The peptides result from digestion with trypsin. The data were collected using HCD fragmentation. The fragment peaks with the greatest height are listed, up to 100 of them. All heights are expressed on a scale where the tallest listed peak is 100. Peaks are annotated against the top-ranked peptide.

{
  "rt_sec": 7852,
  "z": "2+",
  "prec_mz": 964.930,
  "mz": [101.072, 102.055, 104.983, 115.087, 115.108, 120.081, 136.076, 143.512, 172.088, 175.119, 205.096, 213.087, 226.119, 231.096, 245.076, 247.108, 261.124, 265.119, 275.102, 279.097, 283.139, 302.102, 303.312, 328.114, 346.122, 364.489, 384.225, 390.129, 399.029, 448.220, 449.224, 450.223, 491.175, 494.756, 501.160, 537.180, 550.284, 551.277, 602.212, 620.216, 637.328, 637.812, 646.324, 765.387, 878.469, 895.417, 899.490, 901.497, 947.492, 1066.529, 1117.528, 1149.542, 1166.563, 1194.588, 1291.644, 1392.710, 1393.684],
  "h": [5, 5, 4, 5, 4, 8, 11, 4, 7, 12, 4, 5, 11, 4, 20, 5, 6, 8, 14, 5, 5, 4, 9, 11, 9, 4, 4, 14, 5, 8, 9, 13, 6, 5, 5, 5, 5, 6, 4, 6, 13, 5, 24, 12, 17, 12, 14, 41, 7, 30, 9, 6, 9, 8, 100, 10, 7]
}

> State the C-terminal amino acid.
Arginine, symbol R.

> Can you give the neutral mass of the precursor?
1927.845 Da, found by subtracting 1.00728 from the m/z and multiplying the difference by 2.

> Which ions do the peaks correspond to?
175.119 = y1, 637.328 = y5, 765.387 = y6, 878.469 = y7, 1066.529 = y9, 1194.588 = y10, 1291.644 = y11, 646.324 = y11²⁺, 537.180 = b4, 637.812 = y11-NH3²⁺, 275.102 = b2-H2O, 390.129 = b3-H2O, 620.216 = b5-H2O, 102.055 = a1, 265.119 = a2, 213.087 = internal ET-H2O, 226.119 = internal PQ, 231.096 = internal ET, 245.076 = internal DE, 279.097 = internal YD, 283.139 = internal PQG, 328.114 = internal DET-H2O, 346.122 = internal DET, 101.072 = Q immonium, 120.081 = F immonium, 136.076 = Y immonium

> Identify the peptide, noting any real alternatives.
EYDETPQGMLQSFLDR [high]

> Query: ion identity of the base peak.
For m/z 1291.644, the assignment is y11: the last 11 residues (PQGMLQSFLDR), charge 1+.

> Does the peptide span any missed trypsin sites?
None present.

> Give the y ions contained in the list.
y1, y5, y6, y7, y9, y10 and y11.